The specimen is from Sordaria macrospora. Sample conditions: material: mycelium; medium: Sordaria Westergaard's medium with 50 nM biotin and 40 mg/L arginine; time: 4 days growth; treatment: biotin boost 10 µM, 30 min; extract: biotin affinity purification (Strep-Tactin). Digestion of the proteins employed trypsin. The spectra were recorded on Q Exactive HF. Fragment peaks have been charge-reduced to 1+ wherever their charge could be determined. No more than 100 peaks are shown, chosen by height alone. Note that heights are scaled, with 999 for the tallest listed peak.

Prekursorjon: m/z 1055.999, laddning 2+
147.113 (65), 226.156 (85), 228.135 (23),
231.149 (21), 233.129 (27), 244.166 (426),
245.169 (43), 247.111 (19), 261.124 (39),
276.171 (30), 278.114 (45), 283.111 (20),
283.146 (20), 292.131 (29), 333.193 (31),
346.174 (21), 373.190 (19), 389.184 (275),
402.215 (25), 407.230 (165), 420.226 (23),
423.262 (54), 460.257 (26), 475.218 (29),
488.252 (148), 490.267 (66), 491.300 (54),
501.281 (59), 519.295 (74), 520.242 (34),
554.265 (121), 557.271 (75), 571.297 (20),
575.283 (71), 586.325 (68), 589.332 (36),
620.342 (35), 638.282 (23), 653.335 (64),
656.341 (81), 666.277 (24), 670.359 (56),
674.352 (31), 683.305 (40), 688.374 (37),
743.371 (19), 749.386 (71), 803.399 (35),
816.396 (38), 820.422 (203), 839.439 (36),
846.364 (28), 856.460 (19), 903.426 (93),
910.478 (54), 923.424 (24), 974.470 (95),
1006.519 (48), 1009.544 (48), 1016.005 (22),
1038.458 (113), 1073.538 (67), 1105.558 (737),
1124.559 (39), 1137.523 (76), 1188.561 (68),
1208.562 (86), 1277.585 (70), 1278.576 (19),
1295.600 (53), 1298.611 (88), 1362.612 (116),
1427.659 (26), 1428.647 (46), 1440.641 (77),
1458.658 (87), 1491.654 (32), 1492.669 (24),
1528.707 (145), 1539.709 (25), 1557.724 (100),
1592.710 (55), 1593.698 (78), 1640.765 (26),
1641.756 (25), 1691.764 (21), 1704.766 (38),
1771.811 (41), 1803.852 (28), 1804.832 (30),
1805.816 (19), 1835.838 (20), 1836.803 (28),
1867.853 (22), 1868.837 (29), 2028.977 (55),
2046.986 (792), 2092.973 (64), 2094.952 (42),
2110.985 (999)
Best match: KFGSVTEC(pam)DVASYVM(ox)YPK
Confidence in the match: high
Share of listed intensity explained: 53%; Cleavages seen: 16 of 17; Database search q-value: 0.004; Taxon: Sordaria macrospora
Marked peaks:
y1	147.113
y2	244.166
y3	407.230
y4	554.265
y5	653.335
y6	816.396
y7	903.426
y8	974.470
y9	1073.538
y10	1188.561
y11	1362.612
y12	1491.654
y13	1592.710
y14	1691.764
y16	1835.838
b2	276.171
b3	333.193
b4	420.226
b5	519.295
b6	620.342
b7	749.386
b8	923.424
b9	1038.458
b10	1137.523
b11	1208.562
b12	1295.600
b13	1458.658
b14	1557.724
b15	1704.766
y2-H2O	226.156
y4-CH4SO	490.267
y5-CH4SO	589.332
y9-CH4SO	1009.544
y10-CH4SO	1124.559
y11-CH4SO	1298.611
y12-CH4SO	1427.659
y13-CH4SO	1528.707
b4-H2O	402.215
b5-H2O	501.281
b12-H2O	1277.585
b13-H2O	1440.641
b14-H2O	1539.709
b15-CH4SO	1640.765
a5	491.300
precursor	2110.985
int(FGS)	292.131
y2 iso1	245.169
y12 iso1	1492.669
b15-CH4SO iso1	1641.756